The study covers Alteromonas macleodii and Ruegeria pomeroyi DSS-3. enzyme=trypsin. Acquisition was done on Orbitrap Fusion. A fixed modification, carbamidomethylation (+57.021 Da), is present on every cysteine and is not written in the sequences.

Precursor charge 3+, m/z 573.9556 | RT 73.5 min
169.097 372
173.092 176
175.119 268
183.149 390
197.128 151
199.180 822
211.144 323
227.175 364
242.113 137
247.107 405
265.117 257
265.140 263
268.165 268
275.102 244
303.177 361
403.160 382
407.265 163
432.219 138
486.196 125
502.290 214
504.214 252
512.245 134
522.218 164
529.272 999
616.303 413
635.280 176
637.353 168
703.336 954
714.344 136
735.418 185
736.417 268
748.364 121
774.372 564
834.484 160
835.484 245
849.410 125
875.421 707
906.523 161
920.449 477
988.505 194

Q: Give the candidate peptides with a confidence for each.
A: EYQTPIITASSPEGAR
Probability: 99%
Close rivals: none

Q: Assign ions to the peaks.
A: 173.092 (internal TA) | 175.119 (y1) | 183.149 (internal PI-28) | 211.144 (internal PI) | 265.117 (a2) | 265.140 (y5(2+)) | 275.102 (b2-18) | 303.177 (y3) | 403.160 (b3-18) | 432.219 (y4) | 512.245 (y5-17) | 522.218 (b4) | 529.272 (y5) | 616.303 (y6) | 703.336 (y7) | 714.344 (b6-18) | 774.372 (y8) | 875.421 (y9) | 988.505 (y10)
Likely co-fragmented peptide: IIATLMGNADK, 2+, precursor 573.81. Ions: 227.175 (b2) | 635.280 (y6) | 748.364 (y7) | 849.410 (y8) | 920.449 (y9)